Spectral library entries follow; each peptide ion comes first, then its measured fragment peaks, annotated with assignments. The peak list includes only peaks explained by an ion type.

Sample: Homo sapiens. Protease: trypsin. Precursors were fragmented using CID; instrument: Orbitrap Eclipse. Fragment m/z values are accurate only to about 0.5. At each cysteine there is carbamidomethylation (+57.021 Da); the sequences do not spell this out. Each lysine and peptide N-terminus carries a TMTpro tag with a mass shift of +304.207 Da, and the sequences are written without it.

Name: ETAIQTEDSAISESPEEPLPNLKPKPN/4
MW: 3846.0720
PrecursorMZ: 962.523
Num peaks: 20
694.58 17 y13+++
719.40 8 b4
732.52 37 b11++
758.55 26 y8++
795.62 9 y16+++
831.54 9 b13-H2O++
833.36 13 y17+++
847.40 11 b5
883.81 16 b14++
930.52 18 b6-H2O
992.71 5 y12++
1041.22 100 y13++
1084.73 54 y14++
1149.62 12 y15++
1183.76 9 y16-H2O++
1192.73 30 y16++ or b8
1249.30 9 y17++
1350.57 7 b10
1463.64 10 b11
1464.64 7 b11 isotope
Confidence: very strong